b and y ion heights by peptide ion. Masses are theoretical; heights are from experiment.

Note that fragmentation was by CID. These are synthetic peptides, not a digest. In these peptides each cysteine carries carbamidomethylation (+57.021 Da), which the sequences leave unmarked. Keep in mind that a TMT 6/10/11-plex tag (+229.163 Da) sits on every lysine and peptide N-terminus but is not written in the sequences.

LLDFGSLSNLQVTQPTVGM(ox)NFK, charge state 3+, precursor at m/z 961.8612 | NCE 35
1745.9635 1400 [b14]
1617.9049 300 [b13]
1594.8461 300 [y12]
1516.8573 600 [b12]
1466.7875 400 [y11]
1417.7888 1000 [b11]
1367.7190 700 [y10]
1289.7302 1700 [b10]
1271.1647 200 [y21^2+]
1266.6714 600 [y9]
1214.6227 300 [y20^2+]
1176.6462 700 [b9]
1138.6128 10000 [y8]
1083.5750 200 [y18^2+]
1062.6033 800 [b8]
1055.0642 200 [y17^2+]
1041.5601 500 [y7]
1011.5482 200 [y16^2+]
975.5712 1300 [b7]
940.5123 5200 [y6]
911.4902 600 [y14^2+]
862.4872 1300 [b6]
854.4687 600 [y13^2+]
841.4440 4700 [y5]
797.9266 800 [y12^2+]
784.4225 1000 [y4]
775.4551 800 [b5]
733.8974 500 [y11^2+]
718.4337 700 [b4]
684.3632 900 [y10^2+]
637.3871 800 [y3]
633.8394 500 [y9^2+]
571.3653 1400 [b3]
569.8101 5801 [y8^2+]
523.3442 700 [y2]
470.7598 400 [y6^2+]
456.3383 500 [b2]
376.2757 2500 [y1]
343.2543 600 [b1]

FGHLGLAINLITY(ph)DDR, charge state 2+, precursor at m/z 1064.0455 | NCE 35
1952.9720 3401 [b15]
1837.9451 2900 [b14]
1750.8524 2500 [y15]
1722.9182 100 [b13]
1693.8309 1000 [y14]
1556.7720 2200 [y13]
1479.8885 600 [b12]
1443.6880 5898 [y12]
1386.6665 1200 [y11]
1378.8408 4299 [b11]
1273.5824 4600 [y10]
1265.7567 2600 [b10]
1202.5453 3501 [y9]
1152.6727 2600 [b9]
1089.4612 3301 [y8]
1038.6298 4900 [b8]
976.9897 2600 [b15^2+]
975.4183 3501 [y7]
925.5457 4199 [b7]
919.4762 1899 [b14^2+]
875.9298 1000 [y15^2+]
862.3342 3201 [y6]
861.9627 600 [b13^2+]
854.5086 3999 [b6]
847.4191 800 [y14^2+]
778.8896 1100 [y13^2+]
749.2502 3899 [y5]
741.4245 2600 [b5]
740.4479 500 [b12^2+]
722.3476 10000 [y12^2+]
693.8369 1899 [y11^2+]
689.9241 600 [b11^2+]
684.4031 3799 [b4]
648.2025 700 [y4]
633.3820 1000 [b10^2+]
601.7763 600 [y9^2+]
576.8400 900 [b9^2+]
571.3190 4399 [b3]
545.2343 400 [y8^2+]
519.8185 200 [b8^2+]
434.2601 1500 [b2]
405.1729 300 [y3]
377.2386 1400 [b1]

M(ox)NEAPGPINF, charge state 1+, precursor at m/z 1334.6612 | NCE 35
1169.5823 3511 [b9]
1055.5393 3936 [b8]
958.4629 213 [y9]
942.4553 213 [b7]
845.4025 958 [b6]
788.3810 638 [b5]
715.3774 2234 [y7]
691.3282 10000 [b4]
644.3402 7446 [y6]
620.2911 3086 [b3]
491.2485 213 [b2]
490.2660 319 [y4]

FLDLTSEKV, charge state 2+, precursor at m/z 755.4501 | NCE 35
1133.6615 2000 [y8]
1035.5560 1400 [b7]
1020.5775 2300 [y7]
906.5134 2700 [b6]
905.5505 8501 [y6]
819.4814 1100 [b5]
792.4664 1899 [y5]
718.4337 1300 [b4]
696.9106 4600 [b8^2+]
691.4188 1801 [y4]
605.3496 10000 [b3]
604.3867 1000 [y3]
490.3227 1200 [b2]
475.3441 2100 [y2]
377.2386 2000 [b1]

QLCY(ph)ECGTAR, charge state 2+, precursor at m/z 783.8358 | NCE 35
1392.5526 3301 [b9]
1321.5155 2700 [b8]
1220.4679 2000 [b7]
1209.4429 9199 [y9]
1163.4464 3401 [b6]
1096.3588 3701 [y8]
1003.4158 10000 [b5]
936.3281 1600 [y7]
874.3732 1500 [b4]
693.2985 2500 [y6]
631.3435 3701 [b3]
605.2250 500 [y9^2+]
564.2559 9702 [y5]
548.6830 800 [y8^2+]
471.3128 5898 [b2]
468.6677 100 [y7^2+]
404.2252 2000 [y4]
358.2288 9702 [b1]
347.2037 800 [y3]
246.1561 600 [y2]

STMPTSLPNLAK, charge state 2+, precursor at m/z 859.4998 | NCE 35
1401.7974 700 [y11]
1342.7238 1400 [b11]
1300.7496 700 [y10]
1271.6866 800 [b10]
1169.7091 8301 [y9]
1158.6027 500 [b9]
1072.6564 500 [y8]
1044.5597 100 [b8]
971.6087 1100 [y7]
947.5070 4900 [b7]
884.5767 1100 [y6]
834.4229 2000 [b6]
771.4926 10000 [y5]
747.3909 1100 [b5]
701.4023 200 [y11^2+]
674.4398 400 [y4]
646.3431 200 [b4]
585.3582 100 [y9^2+]
560.3969 700 [y3]
549.2904 5200 [b3]
447.3128 1400 [y2]
418.2499 2700 [b2]
376.2757 2400 [y1]
317.2022 800 [b1]

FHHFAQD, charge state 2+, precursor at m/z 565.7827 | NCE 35
869.4620 2300 [b5]
798.4249 2900 [b4]
754.3267 200 [y6]
651.3564 3401 [b3]
617.2678 1400 [y5]
514.2975 3000 [b2]
499.2639 10000 [b6^2+]
480.2089 700 [y4]
435.2346 4700 [b5^2+]
399.7161 3899 [b4^2+]
377.2386 400 [b1]
333.1405 600 [y3]
262.1034 800 [y2]

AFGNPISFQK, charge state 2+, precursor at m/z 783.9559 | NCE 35
1266.7043 2300 [y9]
1191.6360 1300 [b9]
1119.6360 2700 [y8]
1063.5774 1400 [b8]
1062.6145 1300 [y7]
948.5716 10000 [y6]
916.5090 1600 [b7]
851.5188 800 [y5]
829.4769 2700 [b6]
738.4348 6099 [y4]
716.3929 1300 [b5]
651.4027 2700 [y3]
619.3401 9102 [b4]
505.2972 2300 [b3]
504.3343 2000 [y2]
474.7894 200 [y6^2+]
448.2757 2000 [b2]
376.2757 2100 [y1]
301.2073 2100 [b1]

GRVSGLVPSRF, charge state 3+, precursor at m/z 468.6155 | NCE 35
605.3406 1538 [y5]
542.3612 1538 [b3]
541.8296 3076 [b9^2+]
506.2722 8462 [y4]
449.7872 10000 [b7^2+]
409.2194 1538 [y3]
400.2530 2307 [b6^2+]
359.7159 769 [y6^2+]
343.7110 1538 [b5^2+]
253.6397 1538 [y4^2+]
222.1500 769 [b2^2+]

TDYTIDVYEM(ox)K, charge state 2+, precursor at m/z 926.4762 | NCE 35
1406.7075 3333 [y9]
1329.6412 3333 [b9]
1037.5353 3333 [b7]
1029.5125 1666 [y6]
938.4669 10000 [b6]
914.4855 3333 [y5]
823.4399 1666 [b5]
815.4171 1666 [y4]
710.3558 3333 [b4]
609.3082 1666 [b3]
446.2448 6665 [b2]

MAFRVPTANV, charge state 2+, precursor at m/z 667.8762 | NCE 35
1103.6233 1428 [b8]
1032.5862 714 [b7]
974.5418 10000 [y9]
903.5047 4285 [y8]
834.4857 3572 [b5]
756.4363 1428 [y7]
735.4174 3572 [b4]
600.3351 3572 [y6]
579.3162 2856 [b3]
552.3153 3572 [b8^2+]
516.7968 2856 [b7^2+]
501.2667 5000 [y5]
466.2729 1428 [b6^2+]
432.2478 3572 [b2]
417.7465 1428 [b5^2+]
404.2140 1428 [y4]
361.2107 5000 [b1]

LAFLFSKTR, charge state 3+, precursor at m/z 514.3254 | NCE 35
1198.7146 200 [y8]
1127.6775 200 [y7]
980.6090 300 [y6]
908.5443 300 [b6]
867.5250 900 [y5]
821.5123 1400 [b5]
720.4565 1100 [y4]
683.9286 10000 [b8^2+]
674.4438 7300 [b4]
633.4245 8398 [y3]
599.8609 8398 [y8^2+]
564.3423 2500 [y7^2+]
561.3598 6001 [b3]
490.8082 1000 [y6^2+]
434.2661 1100 [y5^2+]
414.2914 1801 [b2]
360.7319 1000 [y4^2+]
343.2543 2700 [b1]
317.2159 200 [y3^2+]
276.1666 400 [y2]
175.1190 1700 [y1]

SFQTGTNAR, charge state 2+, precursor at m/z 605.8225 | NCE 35
1036.5261 8335 [b8]
965.4890 6250 [b7]
894.4428 7500 [y8]
851.4460 3750 [b6]
750.3984 5835 [b5]
747.3744 7085 [y7]
693.3769 6665 [b4]
619.3158 4167 [y6]
592.3292 10000 [b3]
518.2681 5835 [y5]
464.2707 4167 [b2]
461.2467 2500 [y4]
447.7250 1666 [y8^2+]
374.1908 417 [y7^2+]
360.1990 833 [y3]
317.2022 5000 [b1]
310.1616 833 [y6^2+]
246.1561 2084 [y2]
231.1270 833 [y4^2+]
175.1190 1250 [y1]